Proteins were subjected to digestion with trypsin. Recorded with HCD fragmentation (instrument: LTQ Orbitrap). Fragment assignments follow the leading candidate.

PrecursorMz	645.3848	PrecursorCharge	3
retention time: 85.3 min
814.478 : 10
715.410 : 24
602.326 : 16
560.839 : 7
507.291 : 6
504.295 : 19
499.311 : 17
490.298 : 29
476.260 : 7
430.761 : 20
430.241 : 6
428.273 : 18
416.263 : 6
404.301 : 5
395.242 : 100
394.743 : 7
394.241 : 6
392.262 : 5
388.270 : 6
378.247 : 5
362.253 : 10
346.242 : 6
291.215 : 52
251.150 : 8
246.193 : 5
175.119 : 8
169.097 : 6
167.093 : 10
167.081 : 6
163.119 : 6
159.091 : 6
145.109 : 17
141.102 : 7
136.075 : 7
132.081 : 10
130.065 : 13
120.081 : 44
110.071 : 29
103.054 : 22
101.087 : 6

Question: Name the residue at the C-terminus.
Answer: Arginine, R.

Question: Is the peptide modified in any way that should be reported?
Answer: Yes. Modification entry: an iTRAQ 4-plex tag on the N-terminus, an iTRAQ 4-plex tag on K3 and carbamidomethylation on E11.

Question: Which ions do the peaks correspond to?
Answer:
- y1, 175.119
- y3, 416.263
- y4, 602.326
- y5, 715.410
- y6, 814.478
- b5++, 395.242
- b6++, 430.761
- b7++, 504.295
- b8++, 560.839
- imm(F), 120.081
- intact tag, 145.109

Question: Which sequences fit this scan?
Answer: (itraq4)-SGK(itraq4)LDAFLVLE(cam)QLR, very likely

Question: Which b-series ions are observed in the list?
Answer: b5, b6, b7 and b8.

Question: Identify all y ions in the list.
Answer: y1, y3, y4, y5 and y6.

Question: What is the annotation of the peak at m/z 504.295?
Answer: The m/z 504.295 peak is b7++, meaning the first 7 residues (SGKLDAF), charge 2+.

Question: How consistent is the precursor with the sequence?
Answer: Error +4.4 ppm vs. calculated m/z 645.3820.